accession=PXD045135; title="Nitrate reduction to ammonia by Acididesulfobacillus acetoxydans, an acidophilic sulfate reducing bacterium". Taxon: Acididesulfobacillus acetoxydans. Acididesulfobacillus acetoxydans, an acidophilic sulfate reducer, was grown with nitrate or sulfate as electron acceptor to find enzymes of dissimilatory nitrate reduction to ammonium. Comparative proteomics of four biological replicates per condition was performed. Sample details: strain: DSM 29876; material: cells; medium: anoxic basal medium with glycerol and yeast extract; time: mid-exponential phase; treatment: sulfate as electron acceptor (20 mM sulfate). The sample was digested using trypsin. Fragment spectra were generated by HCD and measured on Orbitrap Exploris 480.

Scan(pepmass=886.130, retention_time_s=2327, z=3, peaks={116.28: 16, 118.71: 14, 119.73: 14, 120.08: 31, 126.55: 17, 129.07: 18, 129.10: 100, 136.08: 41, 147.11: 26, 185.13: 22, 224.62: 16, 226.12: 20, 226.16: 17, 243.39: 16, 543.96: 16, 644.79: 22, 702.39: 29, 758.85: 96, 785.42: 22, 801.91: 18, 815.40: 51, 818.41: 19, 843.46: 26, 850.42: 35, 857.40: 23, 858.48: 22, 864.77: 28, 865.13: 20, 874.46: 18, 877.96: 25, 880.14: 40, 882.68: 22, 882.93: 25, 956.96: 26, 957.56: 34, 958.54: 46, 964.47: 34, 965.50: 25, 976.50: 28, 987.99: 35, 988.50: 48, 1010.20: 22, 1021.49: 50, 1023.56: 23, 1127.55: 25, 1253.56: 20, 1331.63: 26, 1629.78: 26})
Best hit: M(+15.99)KIVDVLAAPGLTGFYFDDQQAIK
Assignment confidence: 90%
Molecular formula: C122H190N28O36S | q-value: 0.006 | Species: Acididesulfobacillus acetoxydans
Peak assignments: 147.11 y1+ | 964.47 y8+ | 1127.55 y9+ | 1331.63 y11+ | 850.42 y15++ | 702.39 b6+ | 957.56 b9+ | 129.10 y1-H2O+ | 880.14 precursor-H2O+++ | 120.08 imm F | 136.08 imm Y